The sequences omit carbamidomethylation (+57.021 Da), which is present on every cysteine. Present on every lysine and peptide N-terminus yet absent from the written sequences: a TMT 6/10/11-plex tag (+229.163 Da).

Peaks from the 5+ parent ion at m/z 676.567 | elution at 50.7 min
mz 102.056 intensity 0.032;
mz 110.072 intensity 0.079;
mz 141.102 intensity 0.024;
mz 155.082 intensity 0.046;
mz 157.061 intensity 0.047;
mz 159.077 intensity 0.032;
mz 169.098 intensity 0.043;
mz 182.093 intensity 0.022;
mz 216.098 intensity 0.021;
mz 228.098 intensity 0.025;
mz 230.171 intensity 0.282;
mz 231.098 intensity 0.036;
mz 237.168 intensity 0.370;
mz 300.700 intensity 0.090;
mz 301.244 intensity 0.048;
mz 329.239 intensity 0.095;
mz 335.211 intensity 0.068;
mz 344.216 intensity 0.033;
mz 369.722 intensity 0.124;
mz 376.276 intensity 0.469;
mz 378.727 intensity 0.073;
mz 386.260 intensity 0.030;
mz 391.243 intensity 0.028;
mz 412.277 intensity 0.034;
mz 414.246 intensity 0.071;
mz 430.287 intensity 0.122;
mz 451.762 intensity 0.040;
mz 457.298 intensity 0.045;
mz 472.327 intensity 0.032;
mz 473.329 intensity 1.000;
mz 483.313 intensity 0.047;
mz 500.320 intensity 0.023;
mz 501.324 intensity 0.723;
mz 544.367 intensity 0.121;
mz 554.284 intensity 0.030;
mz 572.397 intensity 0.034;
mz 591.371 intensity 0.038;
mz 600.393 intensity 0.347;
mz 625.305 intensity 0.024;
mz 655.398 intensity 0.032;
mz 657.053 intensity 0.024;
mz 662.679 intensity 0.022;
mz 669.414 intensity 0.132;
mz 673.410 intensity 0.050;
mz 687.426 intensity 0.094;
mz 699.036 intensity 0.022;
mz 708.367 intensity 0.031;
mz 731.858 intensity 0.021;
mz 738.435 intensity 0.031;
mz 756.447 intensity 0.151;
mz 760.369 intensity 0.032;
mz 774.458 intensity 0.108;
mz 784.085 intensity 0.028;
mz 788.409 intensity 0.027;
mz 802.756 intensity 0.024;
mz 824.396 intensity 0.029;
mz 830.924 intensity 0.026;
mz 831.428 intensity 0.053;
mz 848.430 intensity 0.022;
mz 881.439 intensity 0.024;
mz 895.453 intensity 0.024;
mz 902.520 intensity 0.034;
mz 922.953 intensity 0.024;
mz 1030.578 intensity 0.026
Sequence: VTAVSSAGAGPPAVLDQPVHIQEITEAPK with a calcium ion in place of two protons (+37.947 Da) (unlocalised) [0.40]
Identified fragments:
102.056	immonium E
110.072	immonium H
141.102	PA-CO internal
155.082	GP internal
159.077	SA internal
169.098	PA internal
216.098	SAG internal
230.171	intact tag
231.098	TE internal
237.168	y2++
301.244	a1
329.239	b1
376.276	y1
378.727	y5-H2O++
412.277	b2-H2O
430.287	b2
473.329	y2
483.313	b3-H2O
501.324	b3
544.367	y3
572.397	a4
600.393	b4
655.398	y4-H2O
669.414	b5-H2O
673.410	y4
687.426	b5
756.447	b6-H2O
774.458	b6
802.756	y20+++
902.520	b8
1030.578	b10

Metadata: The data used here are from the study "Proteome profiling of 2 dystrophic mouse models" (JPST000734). Derived from Mus musculus. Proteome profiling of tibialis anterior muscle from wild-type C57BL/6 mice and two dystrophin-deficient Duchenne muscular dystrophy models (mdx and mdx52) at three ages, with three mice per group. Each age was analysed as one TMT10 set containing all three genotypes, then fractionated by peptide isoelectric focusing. Protease for the digest: trypsin. Peptides were fragmented with HCD and the spectra were recorded on Q Exactive.